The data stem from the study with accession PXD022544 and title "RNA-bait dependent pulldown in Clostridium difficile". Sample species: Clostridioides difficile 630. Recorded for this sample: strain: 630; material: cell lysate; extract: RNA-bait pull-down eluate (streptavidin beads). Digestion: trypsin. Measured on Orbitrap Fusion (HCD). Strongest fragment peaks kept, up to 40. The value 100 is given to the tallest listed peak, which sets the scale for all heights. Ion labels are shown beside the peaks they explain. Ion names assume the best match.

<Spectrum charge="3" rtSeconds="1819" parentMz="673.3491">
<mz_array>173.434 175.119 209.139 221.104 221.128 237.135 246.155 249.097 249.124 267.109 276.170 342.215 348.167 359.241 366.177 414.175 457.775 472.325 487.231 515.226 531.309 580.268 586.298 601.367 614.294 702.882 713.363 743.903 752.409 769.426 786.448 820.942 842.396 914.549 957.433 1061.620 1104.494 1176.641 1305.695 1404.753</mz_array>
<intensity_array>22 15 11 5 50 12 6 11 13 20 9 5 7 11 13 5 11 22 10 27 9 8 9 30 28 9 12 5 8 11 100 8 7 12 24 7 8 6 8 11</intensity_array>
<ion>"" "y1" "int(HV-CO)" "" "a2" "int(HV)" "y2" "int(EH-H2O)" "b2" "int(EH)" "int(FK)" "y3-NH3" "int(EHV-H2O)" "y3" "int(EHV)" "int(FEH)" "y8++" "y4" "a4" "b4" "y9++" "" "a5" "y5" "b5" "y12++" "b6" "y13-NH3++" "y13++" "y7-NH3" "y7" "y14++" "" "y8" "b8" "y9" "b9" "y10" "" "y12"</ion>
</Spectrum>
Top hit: TFEHVVEDFKNAEILAR
Chance of being right: 99%
Mods: none
Elemental formula: C91H140N24O28
Theoretical neutral mass: 2017.0269 Da
Bonds covered: 14 of 16
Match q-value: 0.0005
Taxon: Clostridioides difficile